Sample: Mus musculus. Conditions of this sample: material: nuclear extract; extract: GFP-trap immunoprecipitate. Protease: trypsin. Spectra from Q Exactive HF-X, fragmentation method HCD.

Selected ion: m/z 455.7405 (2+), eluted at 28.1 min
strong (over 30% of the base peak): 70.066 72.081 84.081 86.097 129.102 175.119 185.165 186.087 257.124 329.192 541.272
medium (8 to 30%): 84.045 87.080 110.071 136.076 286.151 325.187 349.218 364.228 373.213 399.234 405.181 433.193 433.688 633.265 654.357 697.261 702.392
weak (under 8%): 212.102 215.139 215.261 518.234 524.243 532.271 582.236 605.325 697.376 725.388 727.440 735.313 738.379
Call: ANAIPDGPR (0.99)
Modified residues: none | Formula: C38H63N13O13 | Mass error: -0.4 ppm | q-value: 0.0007 | Source protein: Tyrosine--tRNA ligase, mitochondrial (Yars2, Q8BYL4) | Observed mass: 909.466 Da | Residues whose order the peaks leave open: A1-N2, P5-D6, G7-P8
Peak identities:
- imm P, 70.066
- imm L/I, 86.097
- y1, 175.119
- b2, 186.087
- b3, 257.124
- y3, 329.192
- y5-NH3, 524.243
- y5, 541.272
- y6, 654.357
- y7, 725.388